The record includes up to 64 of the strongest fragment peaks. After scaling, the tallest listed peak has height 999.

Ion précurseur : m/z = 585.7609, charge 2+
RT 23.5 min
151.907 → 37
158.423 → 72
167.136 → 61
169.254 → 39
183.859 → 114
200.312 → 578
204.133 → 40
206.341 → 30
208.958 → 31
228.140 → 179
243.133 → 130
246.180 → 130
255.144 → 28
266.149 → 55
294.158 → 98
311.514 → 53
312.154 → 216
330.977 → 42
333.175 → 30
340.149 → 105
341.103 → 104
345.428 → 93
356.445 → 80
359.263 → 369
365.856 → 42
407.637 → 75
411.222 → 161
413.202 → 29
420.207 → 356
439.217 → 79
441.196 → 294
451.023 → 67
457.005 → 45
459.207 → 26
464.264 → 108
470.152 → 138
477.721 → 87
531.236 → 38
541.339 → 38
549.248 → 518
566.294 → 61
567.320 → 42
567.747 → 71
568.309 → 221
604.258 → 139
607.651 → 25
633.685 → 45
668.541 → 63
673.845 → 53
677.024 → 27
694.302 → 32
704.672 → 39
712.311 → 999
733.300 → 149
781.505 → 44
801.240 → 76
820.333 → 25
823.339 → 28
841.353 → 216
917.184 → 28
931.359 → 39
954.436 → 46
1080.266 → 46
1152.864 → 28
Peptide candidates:
1) Q[Deamidated]SLEYESQ[Deamidated]GK	99%
Formula: C49H75N11O22; Monoisotopic mass: 1169.5088 Da; Matched intensity: 46%; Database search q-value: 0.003; Observed mass: 1169.507 Da; Residues the ladder does not order: Q1-S2, G9-K10
Labelled peaks: 204.133 -> y2+, 243.133 -> internal-LE, 312.154 -> b3-H2O+, 333.175 -> y3+, 420.207 -> y4+, 441.196 -> b4-H2O+, 459.207 -> b4+, 477.721 -> y8++, 531.236 -> y5-H2O+, 549.248 -> y5+, 604.258 -> b5-H2O+, 694.302 -> y6-H2O+, 712.311 -> y6+, 733.300 -> b6-H2O+, 820.333 -> b7-H2O+, 823.339 -> y7-H2O+, 841.353 -> y7+, 954.436 -> y8+

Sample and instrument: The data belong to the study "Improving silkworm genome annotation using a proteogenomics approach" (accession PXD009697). In terms of species, the sample is from Bombyx mori. Enzyme used for proteolysis: trypsin. The instrument was LTQ Orbitrap.